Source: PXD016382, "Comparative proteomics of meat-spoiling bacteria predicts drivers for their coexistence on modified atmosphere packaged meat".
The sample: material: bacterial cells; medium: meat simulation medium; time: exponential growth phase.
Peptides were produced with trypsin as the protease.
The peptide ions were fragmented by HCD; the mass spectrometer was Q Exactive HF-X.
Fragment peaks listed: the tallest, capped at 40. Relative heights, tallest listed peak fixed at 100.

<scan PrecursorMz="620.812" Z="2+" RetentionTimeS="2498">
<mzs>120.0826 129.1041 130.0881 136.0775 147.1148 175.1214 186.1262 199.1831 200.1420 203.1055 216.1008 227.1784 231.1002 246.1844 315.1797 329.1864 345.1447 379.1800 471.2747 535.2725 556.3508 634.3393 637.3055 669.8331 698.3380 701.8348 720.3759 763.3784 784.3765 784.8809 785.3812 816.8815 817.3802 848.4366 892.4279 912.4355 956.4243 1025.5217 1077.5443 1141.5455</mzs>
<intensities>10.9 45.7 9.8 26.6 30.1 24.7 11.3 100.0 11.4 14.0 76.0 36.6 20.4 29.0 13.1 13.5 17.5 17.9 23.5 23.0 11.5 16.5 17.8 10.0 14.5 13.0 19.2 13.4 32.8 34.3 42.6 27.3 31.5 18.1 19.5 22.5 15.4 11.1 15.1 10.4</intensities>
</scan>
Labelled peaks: y1 +R 175.1214; y5 637.3055; y6 +F 784.3765; y7 +Q 912.4355; y8 +I 1025.5217; b2 +TN 216.1008; b3 +I 329.1864; y6-CH4SO 720.3759; y7-CH4SO 848.4366; Imm-F 120.0826
Putative peptide: TNIQFSM(ox)IDR, high, 99%
Modified residues: oxidation on M7
Monoisotopic mass: 1239.5918 Da
Matched intensity: 26%
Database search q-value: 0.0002
Species: Carnobacterium maltaromaticum
Residues whose order the peaks leave open: T1-N2, S6-D9